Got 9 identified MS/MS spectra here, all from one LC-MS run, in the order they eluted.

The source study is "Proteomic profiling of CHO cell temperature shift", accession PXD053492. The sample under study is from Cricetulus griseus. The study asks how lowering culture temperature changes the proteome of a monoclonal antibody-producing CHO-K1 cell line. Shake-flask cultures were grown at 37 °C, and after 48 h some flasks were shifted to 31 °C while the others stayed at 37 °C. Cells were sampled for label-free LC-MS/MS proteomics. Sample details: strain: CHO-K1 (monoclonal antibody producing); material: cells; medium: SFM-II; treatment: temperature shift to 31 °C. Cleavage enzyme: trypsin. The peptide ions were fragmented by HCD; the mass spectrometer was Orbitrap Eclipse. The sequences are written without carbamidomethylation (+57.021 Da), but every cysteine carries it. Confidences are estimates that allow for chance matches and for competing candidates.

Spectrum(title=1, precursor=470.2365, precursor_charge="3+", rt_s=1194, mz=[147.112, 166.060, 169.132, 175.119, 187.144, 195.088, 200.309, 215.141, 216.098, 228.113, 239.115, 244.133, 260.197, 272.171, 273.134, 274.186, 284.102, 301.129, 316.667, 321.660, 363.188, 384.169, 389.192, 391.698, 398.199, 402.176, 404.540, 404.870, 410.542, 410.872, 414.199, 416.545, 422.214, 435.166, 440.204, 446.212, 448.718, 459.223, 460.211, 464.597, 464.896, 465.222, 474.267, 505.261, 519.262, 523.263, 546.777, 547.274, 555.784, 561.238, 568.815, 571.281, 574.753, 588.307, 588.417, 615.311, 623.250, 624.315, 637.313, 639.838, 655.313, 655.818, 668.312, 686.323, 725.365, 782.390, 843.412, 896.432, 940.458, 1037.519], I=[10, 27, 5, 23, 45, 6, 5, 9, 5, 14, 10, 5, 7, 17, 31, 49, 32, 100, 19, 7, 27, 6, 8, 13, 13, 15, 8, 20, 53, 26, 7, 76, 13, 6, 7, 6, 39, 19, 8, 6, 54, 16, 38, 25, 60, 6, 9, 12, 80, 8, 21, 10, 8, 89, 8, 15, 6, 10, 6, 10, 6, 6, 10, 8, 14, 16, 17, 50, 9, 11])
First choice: VGSQPPPGKPECR, 0.90
Identified fragments: 175.119 is y1, 561.238 is y4, 843.412 is y7, 422.214 is y7++, 940.458 is y8, 1037.519 is y9, 519.262 is y9++, 655.313 is y12++, 244.133 is b3, 655.818 is y12++ isotope
Likely co-fragmented peptide: YHTINGHNAEVR, charge 3, m/z 470.90; its peaks: 274.186 is y2, 301.129 is b2, 402.176 is b3, 474.267 is y4, 588.307 is y5, 686.323 is b6, 725.365 is y6, 782.390 is y7, 896.432 is y8

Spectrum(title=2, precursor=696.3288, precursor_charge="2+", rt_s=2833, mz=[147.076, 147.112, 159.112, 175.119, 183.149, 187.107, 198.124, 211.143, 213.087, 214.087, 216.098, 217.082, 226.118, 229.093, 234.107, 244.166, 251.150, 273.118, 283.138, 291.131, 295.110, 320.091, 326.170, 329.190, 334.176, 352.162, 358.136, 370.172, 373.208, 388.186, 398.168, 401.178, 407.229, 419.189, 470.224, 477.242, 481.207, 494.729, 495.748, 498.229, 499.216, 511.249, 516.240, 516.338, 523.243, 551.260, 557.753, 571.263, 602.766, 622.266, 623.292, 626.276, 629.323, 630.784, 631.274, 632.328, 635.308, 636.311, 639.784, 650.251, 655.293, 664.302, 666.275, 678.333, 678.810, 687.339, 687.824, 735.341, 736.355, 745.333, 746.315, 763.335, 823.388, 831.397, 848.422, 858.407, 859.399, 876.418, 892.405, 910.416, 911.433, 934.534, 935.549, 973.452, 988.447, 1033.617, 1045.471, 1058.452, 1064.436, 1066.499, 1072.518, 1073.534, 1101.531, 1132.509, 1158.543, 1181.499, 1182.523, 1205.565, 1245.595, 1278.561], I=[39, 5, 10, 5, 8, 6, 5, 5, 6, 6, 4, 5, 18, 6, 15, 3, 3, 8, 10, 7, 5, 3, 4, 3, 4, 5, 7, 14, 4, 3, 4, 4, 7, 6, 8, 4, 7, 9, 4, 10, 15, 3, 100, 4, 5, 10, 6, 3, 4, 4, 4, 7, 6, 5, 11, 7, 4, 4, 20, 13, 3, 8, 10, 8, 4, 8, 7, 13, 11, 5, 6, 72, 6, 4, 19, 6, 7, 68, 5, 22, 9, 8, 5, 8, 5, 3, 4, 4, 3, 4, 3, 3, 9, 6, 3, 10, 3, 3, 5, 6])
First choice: LPDNADHIPQGSQ, 0.99
Identified fragments: 147.076 is y1, 234.107 is y2, 291.131 is y3, 419.189 is y4, 516.240 is y5, 629.323 is y6, 1066.499 is y10, 1181.499 is y11, 1278.561 is y12, 639.784 is y12++, 211.143 is b2, 326.170 is b3, 511.249 is b5, 626.276 is b6, 763.335 is b7, 876.418 is b8, 1101.531 is b10, 551.260 is b10++, 1158.543 is b11, 1245.595 is b12, 623.292 is b12++, 216.098 is y2-H2O, 217.082 is y2-NH3, 273.118 is y3-H2O, 401.178 is y4-H2O, 498.229 is y5-H2O, 499.216 is y5-NH3, 630.784 is y12-H2O++, 631.274 is y12-NH3++, 745.333 is b7-H2O, 746.315 is b7-NH3, 858.407 is b8-H2O, 859.399 is b8-NH3, 571.263 is b11-NH3++, 183.149 is a2, 735.341 is a7, 848.422 is a8, 1073.534 is a10, 687.824 is precursor-NH3++, 198.124 is internal PQ-CO, 213.087 is internal PD, 226.118 is internal PQ, 251.150 is internal HI, 283.138 is internal PQG, 370.172 is internal PQGS, 398.168 is internal PDNA, 650.251 is internal PDNADH

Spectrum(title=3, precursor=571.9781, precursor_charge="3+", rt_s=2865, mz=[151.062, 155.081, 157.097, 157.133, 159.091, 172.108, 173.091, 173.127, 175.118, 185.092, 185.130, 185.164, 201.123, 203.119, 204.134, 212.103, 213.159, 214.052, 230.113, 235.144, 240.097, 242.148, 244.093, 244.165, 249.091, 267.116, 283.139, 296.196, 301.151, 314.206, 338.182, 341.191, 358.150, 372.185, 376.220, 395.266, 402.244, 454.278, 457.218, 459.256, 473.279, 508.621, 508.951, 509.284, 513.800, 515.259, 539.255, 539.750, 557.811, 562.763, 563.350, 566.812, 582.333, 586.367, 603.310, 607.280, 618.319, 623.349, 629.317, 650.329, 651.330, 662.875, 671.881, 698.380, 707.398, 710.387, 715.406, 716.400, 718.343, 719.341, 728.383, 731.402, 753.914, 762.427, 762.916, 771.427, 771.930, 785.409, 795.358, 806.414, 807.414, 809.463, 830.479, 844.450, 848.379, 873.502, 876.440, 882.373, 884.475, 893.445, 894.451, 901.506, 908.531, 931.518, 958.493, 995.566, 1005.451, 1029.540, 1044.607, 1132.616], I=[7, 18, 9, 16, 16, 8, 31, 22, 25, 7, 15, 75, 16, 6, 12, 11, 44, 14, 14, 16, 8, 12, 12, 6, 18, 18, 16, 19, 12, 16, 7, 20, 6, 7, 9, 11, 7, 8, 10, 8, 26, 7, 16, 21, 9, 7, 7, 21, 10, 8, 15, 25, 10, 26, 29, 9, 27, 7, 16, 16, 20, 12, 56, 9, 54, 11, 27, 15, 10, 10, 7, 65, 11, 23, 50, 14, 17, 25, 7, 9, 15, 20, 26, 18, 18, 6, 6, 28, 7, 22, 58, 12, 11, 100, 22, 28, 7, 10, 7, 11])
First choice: ATQAPLHSVVQQLHGK, 0.90
Identified fragments: 204.134 is y2, 341.191 is y3, 454.278 is y4, 710.387 is y6, 809.463 is y7, 908.531 is y8, 995.566 is y9, 623.349 is y11++, 671.881 is y12++, 707.398 is y13++, 771.427 is y14++, 173.091 is b2, 301.151 is b3, 372.185 is b4, 582.333 is b6, 806.414 is b8, 1132.616 is b11, 566.812 is b11++, 662.875 is y12-H2O++, 762.427 is y14-H2O++, 762.916 is y14-NH3++, 155.081 is b2-H2O, 283.139 is b3-H2O, 557.811 is b11-H2O++, 338.182 is internal LHS, 771.930 is y14++ isotope
Likely co-fragmented peptide: VLTVINQTQK, charge 2, m/z 572.34; its peaks: 213.159 is b2, 314.206 is b3, 376.220 is y3, 618.319 is y5, 731.402 is y6, 931.518 is y8, 1044.607 is y9

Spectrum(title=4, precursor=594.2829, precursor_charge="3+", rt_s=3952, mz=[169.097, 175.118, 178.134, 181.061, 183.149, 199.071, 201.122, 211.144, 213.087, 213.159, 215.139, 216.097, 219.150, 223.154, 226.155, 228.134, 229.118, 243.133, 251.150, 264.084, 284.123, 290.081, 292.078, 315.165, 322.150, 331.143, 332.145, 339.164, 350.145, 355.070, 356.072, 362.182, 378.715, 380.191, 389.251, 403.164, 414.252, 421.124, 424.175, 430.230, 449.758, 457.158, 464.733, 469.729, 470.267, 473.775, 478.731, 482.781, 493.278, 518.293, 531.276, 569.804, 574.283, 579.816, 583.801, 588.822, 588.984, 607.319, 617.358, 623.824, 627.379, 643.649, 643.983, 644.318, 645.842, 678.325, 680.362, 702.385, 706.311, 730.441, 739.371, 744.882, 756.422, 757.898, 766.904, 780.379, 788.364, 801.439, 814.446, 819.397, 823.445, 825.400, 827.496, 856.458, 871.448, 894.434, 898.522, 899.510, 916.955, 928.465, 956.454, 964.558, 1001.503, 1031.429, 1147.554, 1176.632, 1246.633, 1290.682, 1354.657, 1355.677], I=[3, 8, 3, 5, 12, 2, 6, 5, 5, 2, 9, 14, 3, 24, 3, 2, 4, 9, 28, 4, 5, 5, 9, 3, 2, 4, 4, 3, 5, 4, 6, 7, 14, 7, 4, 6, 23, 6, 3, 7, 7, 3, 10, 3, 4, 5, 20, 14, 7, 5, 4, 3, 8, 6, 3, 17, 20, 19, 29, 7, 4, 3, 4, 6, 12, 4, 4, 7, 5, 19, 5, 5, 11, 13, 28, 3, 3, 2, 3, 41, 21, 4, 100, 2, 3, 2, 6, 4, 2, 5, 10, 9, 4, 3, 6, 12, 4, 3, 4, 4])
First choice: MCEIVFEDPKTPGEK with an M+1 precursor, 0.90
Identified fragments: 430.230 is y4, 531.276 is y5, 756.422 is y7, 378.715 is y7++, 871.448 is y8, 1147.554 is y10, 574.283 is y10++, 1246.633 is y11, 623.824 is y11++, 680.362 is y12++, 744.882 is y13++, 292.078 is b2, 421.124 is b3, 315.165 is y3-H2O, 264.084 is a2
Likely co-fragmented peptide: HLEINPDHPIVETLR, charge 3, m/z 594.99; its peaks: 175.118 is y1, 251.150 is b2, 380.191 is b3, 389.251 is y3, 493.278 is b4, 518.293 is y4, 607.319 is b5, 617.358 is y5, 730.441 is y6, 819.397 is b7, 827.496 is y7, 956.454 is b8, 964.558 is y8, 1176.632 is y10, 1290.682 is y11

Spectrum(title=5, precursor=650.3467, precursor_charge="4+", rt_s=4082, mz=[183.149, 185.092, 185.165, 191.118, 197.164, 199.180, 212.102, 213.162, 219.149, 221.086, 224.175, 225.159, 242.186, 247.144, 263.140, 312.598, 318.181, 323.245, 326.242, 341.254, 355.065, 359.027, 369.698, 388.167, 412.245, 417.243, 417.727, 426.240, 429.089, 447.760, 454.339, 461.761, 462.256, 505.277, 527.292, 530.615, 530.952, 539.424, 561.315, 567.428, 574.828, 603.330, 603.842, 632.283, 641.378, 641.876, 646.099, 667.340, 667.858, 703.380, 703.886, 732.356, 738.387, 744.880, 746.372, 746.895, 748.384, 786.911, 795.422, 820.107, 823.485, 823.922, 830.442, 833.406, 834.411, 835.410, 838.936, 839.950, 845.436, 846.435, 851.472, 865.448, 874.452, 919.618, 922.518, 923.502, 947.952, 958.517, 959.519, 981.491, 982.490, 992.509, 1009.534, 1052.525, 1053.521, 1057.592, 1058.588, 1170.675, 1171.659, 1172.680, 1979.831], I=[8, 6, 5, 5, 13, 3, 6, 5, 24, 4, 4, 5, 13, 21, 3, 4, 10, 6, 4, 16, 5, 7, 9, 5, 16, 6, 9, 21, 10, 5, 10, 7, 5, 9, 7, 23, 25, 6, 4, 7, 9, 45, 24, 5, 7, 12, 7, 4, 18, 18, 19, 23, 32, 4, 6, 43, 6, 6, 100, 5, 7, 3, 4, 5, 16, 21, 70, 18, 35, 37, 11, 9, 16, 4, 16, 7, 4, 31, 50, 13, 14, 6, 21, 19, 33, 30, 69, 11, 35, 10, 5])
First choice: AADRLPNLASPSAEGPPRPSLGTAPR, 0.90
Identified fragments: 574.828 is y11++, 667.858 is y13++, 703.380 is y14++, 746.895 is y15++, 795.422 is y16++, 530.615 is y16+++, 838.936 is y17++, 874.452 is y18++, 527.292 is b5, 738.387 is b7, 369.698 is b7++, 851.472 is b8, 426.240 is b8++, 922.518 is b9, 461.761 is b9++, 1009.534 is b10, 505.277 is b10++, 786.911 is y16-NH3++, 865.448 is y18-H2O++, 417.727 is b8-NH3++, 992.509 is b10-NH3, 530.952 is y16+++ isotope, 703.886 is y14++ isotope
Likely co-fragmented peptide: KLVILEGELER, charge 2, m/z 649.88; its peaks: 242.186 is b2, 341.254 is b3, 417.243 is y3, 454.339 is b4, 732.356 is y6, 845.436 is y7, 958.517 is y8, 1057.592 is y9, 1170.675 is y10

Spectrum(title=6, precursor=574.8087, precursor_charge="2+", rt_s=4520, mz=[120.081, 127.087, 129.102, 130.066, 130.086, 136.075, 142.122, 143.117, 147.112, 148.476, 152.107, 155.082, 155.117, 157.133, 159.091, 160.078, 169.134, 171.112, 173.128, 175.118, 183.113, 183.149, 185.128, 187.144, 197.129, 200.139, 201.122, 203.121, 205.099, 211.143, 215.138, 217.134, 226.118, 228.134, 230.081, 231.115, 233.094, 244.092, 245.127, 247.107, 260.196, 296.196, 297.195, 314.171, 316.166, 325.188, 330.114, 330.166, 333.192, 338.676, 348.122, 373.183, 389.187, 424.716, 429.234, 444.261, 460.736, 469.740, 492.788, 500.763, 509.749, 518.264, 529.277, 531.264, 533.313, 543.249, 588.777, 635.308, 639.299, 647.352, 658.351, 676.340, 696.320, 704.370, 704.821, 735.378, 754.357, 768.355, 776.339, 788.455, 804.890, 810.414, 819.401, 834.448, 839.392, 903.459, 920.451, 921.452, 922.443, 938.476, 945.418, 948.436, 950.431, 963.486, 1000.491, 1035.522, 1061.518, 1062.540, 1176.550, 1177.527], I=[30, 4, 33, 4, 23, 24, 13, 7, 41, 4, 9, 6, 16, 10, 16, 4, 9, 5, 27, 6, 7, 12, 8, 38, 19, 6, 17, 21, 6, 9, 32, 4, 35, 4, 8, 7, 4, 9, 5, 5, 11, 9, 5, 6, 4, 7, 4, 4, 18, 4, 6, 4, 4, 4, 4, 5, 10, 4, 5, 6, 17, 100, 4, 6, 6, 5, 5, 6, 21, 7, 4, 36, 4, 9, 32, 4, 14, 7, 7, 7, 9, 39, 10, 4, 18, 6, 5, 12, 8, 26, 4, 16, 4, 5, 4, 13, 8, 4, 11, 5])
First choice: LPQYNSWIK, 0.99
Identified fragments: 147.112 is y1, 260.196 is y2, 533.313 is y4, 647.352 is y5, 810.414 is y6, 938.476 is y7, 469.740 is y7++, 1035.522 is y8, 518.264 is y8++, 211.143 is b2, 129.102 is y1-H2O, 130.086 is y1-NH3, 920.451 is y7-H2O, 921.452 is y7-NH3, 460.736 is y7-H2O++, 509.749 is y8-NH3++, 183.149 is a2, 776.339 is internal PQYNSW, 136.075 is imm Y, 159.091 is imm W
Likely co-fragmented peptide: LTVMTDLEDKNEWK, charge 3, m/z 574.61; its peaks: 215.138 is b2, 333.192 is y2, 704.370 is y5, 819.401 is y6, 948.436 is y7, 1061.518 is y8, 1176.550 is y9

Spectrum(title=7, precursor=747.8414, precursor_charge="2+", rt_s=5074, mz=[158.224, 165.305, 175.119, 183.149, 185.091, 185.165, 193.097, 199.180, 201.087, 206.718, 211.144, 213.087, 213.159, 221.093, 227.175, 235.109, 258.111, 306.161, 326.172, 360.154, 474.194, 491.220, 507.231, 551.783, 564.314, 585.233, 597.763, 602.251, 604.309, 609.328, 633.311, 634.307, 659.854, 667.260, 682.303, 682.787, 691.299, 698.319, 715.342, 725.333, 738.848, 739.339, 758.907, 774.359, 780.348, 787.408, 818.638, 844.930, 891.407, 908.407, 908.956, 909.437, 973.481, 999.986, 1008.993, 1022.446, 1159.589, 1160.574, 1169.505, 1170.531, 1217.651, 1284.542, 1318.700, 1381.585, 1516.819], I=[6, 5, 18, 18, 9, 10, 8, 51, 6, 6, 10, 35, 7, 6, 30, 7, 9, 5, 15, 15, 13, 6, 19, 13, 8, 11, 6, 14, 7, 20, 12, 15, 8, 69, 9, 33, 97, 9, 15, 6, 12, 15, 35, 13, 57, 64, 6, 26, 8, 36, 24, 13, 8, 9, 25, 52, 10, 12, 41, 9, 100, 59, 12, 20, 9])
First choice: LPDFNQICSNMR, 0.99
Identified fragments: 175.119 is y1, 306.161 is y2, 507.231 is y4, 667.260 is y5, 780.348 is y6, 908.407 is y7, 1022.446 is y8, 1169.505 is y9, 1284.542 is y10, 1381.585 is y11, 691.299 is y11++, 211.144 is b2, 326.172 is b3, 715.342 is b6, 682.303 is y11-H2O++, 682.787 is y11-NH3++, 698.319 is b6-NH3, 183.149 is a2, 738.848 is precursor-H2O++, 739.339 is precursor-NH3++, 185.091 is internal PD-CO, 213.087 is internal PD, 360.154 is internal PDF, 474.194 is internal PDFN, 602.251 is internal PDFNQ

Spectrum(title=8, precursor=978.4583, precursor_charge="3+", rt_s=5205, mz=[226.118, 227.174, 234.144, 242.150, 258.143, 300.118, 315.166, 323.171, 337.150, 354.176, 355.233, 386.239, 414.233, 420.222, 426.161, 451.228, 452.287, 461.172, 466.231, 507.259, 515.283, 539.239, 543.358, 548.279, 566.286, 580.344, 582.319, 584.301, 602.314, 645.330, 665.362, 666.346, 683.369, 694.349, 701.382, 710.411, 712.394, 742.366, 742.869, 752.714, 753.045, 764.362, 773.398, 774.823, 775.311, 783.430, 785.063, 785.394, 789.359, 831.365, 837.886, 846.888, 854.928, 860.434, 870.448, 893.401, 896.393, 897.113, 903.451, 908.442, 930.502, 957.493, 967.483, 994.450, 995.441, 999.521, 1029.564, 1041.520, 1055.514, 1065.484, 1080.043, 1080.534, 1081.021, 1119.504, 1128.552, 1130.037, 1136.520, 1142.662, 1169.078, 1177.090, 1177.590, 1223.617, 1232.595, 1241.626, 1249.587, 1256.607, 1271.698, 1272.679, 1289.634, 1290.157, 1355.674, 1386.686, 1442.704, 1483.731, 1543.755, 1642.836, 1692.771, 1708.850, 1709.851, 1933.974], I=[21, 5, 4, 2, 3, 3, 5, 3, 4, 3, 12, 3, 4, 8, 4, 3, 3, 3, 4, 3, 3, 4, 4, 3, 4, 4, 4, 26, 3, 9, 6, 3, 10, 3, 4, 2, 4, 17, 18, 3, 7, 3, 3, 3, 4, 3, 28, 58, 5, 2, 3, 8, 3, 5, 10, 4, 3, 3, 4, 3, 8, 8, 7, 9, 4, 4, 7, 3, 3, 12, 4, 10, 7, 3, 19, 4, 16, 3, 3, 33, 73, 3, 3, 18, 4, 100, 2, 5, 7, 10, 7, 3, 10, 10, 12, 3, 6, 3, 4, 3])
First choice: SLSDEKEPLEIPDSGSIAATEQECISK, 0.90
Identified fragments: 234.144 is y2, 507.259 is y4, 764.362 is y6, 893.401 is y7, 994.450 is y8, 1065.484 is y9, 1136.520 is y10, 1692.771 is y16, 846.888 is y16++, 789.359 is b7, 1128.552 is b10, 1241.626 is b11, 1119.504 is y10-NH3, 837.886 is y16-H2O++, 1223.617 is b11-H2O
Likely co-fragmented peptide: GTGVVTSVPSDSPDDLAALR, charge 2, m/z 979.00; its peaks: 315.166 is b4, 414.233 is b5, 515.283 is b6, 543.358 is y5, 602.314 is b7, 701.382 is b8, 957.493 is y9, 1256.607 is y12, 1355.674 is y13, 1442.704 is y14, 1543.755 is y15

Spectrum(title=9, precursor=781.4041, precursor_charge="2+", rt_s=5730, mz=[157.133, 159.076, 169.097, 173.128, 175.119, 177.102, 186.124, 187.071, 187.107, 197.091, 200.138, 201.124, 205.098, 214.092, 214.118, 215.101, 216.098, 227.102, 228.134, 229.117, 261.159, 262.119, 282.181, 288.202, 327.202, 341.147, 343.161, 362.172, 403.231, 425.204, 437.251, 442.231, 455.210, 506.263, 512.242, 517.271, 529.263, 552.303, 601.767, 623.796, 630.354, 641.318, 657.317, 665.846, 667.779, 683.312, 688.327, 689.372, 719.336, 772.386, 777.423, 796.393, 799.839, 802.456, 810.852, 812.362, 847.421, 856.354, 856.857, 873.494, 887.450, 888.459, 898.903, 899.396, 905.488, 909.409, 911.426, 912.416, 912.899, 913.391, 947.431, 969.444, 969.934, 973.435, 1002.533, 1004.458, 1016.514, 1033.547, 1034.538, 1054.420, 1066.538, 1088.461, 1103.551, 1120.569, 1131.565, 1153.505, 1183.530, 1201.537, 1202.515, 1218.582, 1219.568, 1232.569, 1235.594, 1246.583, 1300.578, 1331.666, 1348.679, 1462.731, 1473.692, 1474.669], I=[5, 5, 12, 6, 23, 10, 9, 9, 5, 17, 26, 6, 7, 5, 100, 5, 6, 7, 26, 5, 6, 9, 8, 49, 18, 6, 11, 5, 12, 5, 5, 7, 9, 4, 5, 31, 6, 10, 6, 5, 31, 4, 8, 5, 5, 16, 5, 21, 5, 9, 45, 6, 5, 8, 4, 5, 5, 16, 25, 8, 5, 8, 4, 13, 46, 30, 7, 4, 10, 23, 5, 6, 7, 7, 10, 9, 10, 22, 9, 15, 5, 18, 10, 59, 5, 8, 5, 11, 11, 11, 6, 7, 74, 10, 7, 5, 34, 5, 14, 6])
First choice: VNLDSQQFLNDLR, 0.90
Identified fragments: 175.119 is y1, 288.202 is y2, 403.231 is y3, 517.271 is y4, 630.354 is y5, 777.423 is y6, 905.488 is y7, 1033.547 is y8, 1120.569 is y9, 1235.594 is y10, 1348.679 is y11, 1462.731 is y12, 214.118 is b2, 327.202 is b3, 442.231 is b4, 529.263 is b5, 657.317 is b6, 888.459 is y7-NH3, 1016.514 is y8-NH3, 1103.551 is y9-NH3, 1218.582 is y10-NH3, 1331.666 is y11-NH3, 665.846 is y11-H2O++, 197.091 is b2-NH3, 425.204 is b4-NH3, 186.124 is a2, 772.386 is precursor-H2O++, 200.138 is internal NL-CO, 201.124 is internal LD-CO, 216.098 is internal SQ, 228.134 is internal NL, 229.117 is internal LD, 261.159 is internal FL, 343.161 is internal NLD